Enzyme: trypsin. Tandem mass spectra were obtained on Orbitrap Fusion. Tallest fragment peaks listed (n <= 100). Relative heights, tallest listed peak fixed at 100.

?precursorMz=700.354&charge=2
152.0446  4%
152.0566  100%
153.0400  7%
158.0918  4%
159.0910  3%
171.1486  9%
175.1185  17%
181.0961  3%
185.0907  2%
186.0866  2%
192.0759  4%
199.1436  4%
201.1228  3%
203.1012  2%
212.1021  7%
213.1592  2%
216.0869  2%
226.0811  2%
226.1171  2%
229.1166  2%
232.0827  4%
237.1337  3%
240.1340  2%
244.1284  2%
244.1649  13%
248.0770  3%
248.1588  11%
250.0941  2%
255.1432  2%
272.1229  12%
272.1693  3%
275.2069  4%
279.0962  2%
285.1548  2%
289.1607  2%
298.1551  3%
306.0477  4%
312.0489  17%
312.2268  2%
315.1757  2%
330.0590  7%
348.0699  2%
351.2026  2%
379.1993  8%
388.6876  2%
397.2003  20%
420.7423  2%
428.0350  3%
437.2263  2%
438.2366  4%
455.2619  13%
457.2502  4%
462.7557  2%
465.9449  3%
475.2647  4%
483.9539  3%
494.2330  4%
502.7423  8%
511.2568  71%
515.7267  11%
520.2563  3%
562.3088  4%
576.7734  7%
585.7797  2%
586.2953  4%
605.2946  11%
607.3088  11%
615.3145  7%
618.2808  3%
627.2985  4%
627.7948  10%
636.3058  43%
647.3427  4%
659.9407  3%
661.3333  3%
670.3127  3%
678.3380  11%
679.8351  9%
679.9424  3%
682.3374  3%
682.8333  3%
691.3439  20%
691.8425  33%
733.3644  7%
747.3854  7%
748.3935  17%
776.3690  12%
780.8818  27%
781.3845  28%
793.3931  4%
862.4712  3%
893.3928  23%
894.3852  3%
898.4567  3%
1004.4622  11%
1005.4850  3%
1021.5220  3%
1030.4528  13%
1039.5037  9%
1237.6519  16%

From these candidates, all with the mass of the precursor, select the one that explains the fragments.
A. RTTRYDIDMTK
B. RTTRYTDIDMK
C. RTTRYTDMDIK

A; RTTRYDIDMTK.

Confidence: confident
Identified fragments:
248.1588,y2
379.1993,y3
494.2330,y4
607.3088,y5
793.3931,b6
397.2003,b6++
511.2568,b8++
576.7734,b9++
627.2985,b10++
661.3333,b5-NH3
776.3690,b6-NH3
388.6876,b6-NH3++
1004.4622,b8-NH3
502.7423,b8-NH3++
691.3439,precursor-H2O++
691.8425,precursor-NH3++